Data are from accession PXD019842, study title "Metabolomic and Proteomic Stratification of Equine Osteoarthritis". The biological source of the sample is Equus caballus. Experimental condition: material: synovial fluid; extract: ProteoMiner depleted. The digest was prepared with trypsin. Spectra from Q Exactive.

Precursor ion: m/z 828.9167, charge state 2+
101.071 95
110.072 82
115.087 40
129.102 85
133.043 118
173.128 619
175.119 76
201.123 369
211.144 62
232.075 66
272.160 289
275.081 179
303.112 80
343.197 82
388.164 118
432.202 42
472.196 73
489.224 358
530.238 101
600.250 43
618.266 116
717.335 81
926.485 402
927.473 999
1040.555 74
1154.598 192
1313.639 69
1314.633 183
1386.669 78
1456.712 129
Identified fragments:
175.119  y1 +R
432.202  y3 +PC(+57.02)
489.224  y4 +G
618.266  y5 +Q(+0.98)
717.335  y6 +V
927.473  y8 +PI
1040.555  y9 +L
1154.598  y10 +N
1314.633  y11 +C(+57.02)
1456.712  y13 +AA
201.123  b2 +TV
272.160  b3 +A
343.197  b4 +A
472.196  y4-NH3
600.250  b6-NH3
173.128  a2
211.144  internal LP
232.075  internal AC(+57.02)
275.081  internal C(+57.02)N
303.112  internal AAC(+57.02)
388.164  internal C(+57.02)NL
133.043  imm. C(cam)
Proposed peptide: TVAAC(+57.02)NLPIVQ(+0.98)GPC(+57.02)R
Probability correct: 0.99
Next best: nothing close
Modified residues: carbamidomethylation on C5, deamidation on Q11 and carbamidomethylation on C14 | Mass error: +3.9 ppm | Intensity explained: 82% | Backbone bonds with an ion: 11 of 14 | Neutral mass: 1655.819 Da